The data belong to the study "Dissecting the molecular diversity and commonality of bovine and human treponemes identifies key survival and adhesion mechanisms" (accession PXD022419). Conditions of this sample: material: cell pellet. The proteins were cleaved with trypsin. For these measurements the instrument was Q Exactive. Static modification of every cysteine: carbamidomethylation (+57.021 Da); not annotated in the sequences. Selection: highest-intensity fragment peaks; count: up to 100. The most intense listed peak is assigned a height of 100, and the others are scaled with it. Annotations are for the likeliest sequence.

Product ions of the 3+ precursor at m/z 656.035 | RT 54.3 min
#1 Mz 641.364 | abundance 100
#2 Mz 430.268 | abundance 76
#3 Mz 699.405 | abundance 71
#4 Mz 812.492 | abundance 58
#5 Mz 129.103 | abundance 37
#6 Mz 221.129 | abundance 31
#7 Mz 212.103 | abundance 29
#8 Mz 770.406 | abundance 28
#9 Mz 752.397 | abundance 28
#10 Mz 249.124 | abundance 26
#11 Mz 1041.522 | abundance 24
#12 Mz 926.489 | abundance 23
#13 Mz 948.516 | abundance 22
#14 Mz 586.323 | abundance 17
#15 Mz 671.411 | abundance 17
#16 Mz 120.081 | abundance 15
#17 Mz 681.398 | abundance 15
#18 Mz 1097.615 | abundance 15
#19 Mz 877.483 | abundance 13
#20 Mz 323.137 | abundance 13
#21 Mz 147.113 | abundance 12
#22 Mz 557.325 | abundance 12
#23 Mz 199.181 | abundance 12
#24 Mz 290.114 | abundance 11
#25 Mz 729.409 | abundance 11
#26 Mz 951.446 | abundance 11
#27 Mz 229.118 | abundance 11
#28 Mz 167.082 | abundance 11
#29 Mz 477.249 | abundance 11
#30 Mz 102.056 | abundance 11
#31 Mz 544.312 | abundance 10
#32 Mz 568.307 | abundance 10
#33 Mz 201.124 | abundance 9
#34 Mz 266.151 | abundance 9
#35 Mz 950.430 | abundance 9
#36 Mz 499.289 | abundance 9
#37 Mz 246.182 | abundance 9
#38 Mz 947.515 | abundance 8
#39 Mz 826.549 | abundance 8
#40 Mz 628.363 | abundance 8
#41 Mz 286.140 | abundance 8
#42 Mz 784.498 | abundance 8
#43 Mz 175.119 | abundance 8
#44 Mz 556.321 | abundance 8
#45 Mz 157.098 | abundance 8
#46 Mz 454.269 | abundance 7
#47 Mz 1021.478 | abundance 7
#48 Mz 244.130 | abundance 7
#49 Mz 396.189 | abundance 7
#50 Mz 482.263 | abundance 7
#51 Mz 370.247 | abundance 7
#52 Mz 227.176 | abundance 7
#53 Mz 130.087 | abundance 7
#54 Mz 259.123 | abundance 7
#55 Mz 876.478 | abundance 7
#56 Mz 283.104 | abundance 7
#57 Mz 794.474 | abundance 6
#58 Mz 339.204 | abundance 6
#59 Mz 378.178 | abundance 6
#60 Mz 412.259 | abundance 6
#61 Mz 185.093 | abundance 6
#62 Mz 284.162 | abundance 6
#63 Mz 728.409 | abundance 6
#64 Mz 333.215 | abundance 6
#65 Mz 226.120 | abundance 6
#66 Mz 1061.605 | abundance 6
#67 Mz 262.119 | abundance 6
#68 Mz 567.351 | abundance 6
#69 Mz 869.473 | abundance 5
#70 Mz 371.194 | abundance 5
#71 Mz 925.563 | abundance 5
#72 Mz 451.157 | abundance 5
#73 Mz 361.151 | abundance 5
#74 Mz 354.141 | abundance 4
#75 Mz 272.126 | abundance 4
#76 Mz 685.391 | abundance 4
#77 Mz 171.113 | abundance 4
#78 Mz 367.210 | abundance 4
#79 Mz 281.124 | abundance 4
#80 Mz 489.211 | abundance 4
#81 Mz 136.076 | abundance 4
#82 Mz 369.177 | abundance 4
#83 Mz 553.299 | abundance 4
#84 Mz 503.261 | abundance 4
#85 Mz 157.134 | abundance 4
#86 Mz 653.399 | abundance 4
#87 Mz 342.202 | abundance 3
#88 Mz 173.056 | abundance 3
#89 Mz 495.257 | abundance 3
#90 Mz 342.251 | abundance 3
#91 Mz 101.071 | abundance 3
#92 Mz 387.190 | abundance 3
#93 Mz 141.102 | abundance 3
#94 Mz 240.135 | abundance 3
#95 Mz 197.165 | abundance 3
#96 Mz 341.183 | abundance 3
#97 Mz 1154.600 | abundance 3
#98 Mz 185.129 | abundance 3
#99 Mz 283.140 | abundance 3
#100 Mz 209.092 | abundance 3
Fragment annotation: [(147.113, "y1 +K"), (246.182, "y2 +V"), (333.215, "y3 +S"), (430.268, "y4 +P"), (544.312, "y5 +N"), (641.364, "y6 +P"), (770.406, "y7 +E"), (869.473, "y8 +V"), (926.489, "y9 +G"), (1041.522, "y10 +D"), (1154.600, "y11 +I"), (370.247, "b4"), (499.289, "b5 +E"), (586.323, "b6 +S"), (699.405, "b7 +I"), (812.492, "b8 +I"), (1097.615, "b11 +IDG"), (129.103, "y1-H2O"), (130.087, "y1-NH3"), (412.259, "y4-H2O"), (752.397, "y7-H2O"), (240.135, "b3-NH3"), (482.263, "b5-NH3"), (568.307, "b6-H2O"), (681.398, "b7-H2O"), (794.474, "b8-H2O"), (342.251, "a4"), (671.411, "a7"), (784.498, "a8"), (157.098, "int(GV)"), (167.082, "int(PS-H2O)"), (171.113, "int(GI)"), (173.056, "int(DG)"), (185.093, "int(PS)"), (199.181, "int(II-CO)"), (201.124, "int(SI)"), (212.103, "int(PN)"), (227.176, "int(II)"), (229.118, "int(ID)"), (266.151, "int(PSV-H2O)"), (272.126, "int(DGV)"), (284.162, "int(PSV)"), (286.140, "int(IDG)"), (342.202, "int(IID)"), (371.194, "int(AGIE)"), (387.190, "int(GIES)"), (396.189, "int(PNPS)"), (495.257, "int(PNPSV)"), (102.056, "immonium E")]
Call: KAGIESIIIDGVEPNPSVK
How sure: 99%
Runners-up: none in contention
Mods: none | Chemical formula: C87H148N22O29 | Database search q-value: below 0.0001 | Neutral mass: 1965.083 Da | Order not fixed by the main ion series: K1-I4